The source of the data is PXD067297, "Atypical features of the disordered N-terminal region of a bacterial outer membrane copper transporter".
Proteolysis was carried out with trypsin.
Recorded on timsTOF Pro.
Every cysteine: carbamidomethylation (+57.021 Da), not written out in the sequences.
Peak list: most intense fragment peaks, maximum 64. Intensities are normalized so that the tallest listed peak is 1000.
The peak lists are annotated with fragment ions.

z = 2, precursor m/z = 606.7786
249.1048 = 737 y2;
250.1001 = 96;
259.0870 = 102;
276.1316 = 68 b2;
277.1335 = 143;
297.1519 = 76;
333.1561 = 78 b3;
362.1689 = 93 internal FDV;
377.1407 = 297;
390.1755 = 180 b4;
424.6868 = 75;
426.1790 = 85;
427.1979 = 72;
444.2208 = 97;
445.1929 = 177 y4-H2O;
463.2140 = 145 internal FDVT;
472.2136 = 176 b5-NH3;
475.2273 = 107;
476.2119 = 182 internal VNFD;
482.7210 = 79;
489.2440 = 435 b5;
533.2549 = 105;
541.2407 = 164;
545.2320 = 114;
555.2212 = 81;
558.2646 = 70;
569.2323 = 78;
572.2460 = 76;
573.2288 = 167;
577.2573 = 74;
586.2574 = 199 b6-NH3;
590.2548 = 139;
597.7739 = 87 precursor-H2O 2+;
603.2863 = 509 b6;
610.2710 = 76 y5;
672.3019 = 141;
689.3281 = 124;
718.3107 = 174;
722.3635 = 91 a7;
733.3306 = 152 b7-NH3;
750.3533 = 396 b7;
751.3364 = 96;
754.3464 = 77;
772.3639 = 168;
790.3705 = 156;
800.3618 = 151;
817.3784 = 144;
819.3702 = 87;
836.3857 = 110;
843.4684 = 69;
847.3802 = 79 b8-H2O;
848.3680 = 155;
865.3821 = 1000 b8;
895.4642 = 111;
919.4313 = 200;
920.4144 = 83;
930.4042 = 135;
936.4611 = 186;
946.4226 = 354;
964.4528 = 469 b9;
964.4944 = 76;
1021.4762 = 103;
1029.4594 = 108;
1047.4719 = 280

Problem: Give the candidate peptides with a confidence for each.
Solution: FQGGVNFDVTE
Estimated confidence: 99%

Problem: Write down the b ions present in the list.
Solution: b2, b3, b4, b5, b6, b7, b8 and b9.

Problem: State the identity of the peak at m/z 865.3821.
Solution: The ion b8 gives the peak at m/z 865.3821; it corresponds to the first 8 residues (FQGGVNFD), charge 1+.

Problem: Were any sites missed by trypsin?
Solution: None were missed.